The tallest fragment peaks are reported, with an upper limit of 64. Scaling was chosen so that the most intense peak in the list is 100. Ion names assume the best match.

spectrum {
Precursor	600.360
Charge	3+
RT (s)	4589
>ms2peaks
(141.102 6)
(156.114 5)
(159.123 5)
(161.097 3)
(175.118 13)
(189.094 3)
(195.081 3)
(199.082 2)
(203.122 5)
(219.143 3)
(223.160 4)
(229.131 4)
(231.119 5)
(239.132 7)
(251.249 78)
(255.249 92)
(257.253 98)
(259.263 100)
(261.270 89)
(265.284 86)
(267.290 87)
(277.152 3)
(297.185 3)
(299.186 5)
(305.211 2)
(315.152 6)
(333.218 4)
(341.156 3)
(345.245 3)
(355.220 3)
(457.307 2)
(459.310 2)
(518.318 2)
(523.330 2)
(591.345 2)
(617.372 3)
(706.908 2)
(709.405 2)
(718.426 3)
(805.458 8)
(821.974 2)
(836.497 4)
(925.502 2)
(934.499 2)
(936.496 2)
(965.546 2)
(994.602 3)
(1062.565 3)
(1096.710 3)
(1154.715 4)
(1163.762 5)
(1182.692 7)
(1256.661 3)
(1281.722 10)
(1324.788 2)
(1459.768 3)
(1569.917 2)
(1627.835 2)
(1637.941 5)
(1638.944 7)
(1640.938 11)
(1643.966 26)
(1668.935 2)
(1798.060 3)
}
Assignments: 175.12 = y1, 305.21 = cleaved tag, 518.32 = y4, 617.37 = y5, 706.91 = b7++, 718.43 = y6, 805.46 = y7, 934.50 = y8, 994.60 = b3, 1062.57 = y9, 1182.69 = b5
First choice: [TMTpro]-K[TMTpro]QESTVMVLR
Confidence: 90%
Explained intensity: 5%
Cleavages seen: 8 of 9
Measured neutral mass: 1798.058 Da
Order not fixed by the main ion series: V8-L9

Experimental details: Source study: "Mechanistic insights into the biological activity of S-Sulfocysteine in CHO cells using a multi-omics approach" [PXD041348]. Taxon: Cricetulus griseus. Proteins were subjected to digestion with trypsin. Source instrument: timsTOF Pro.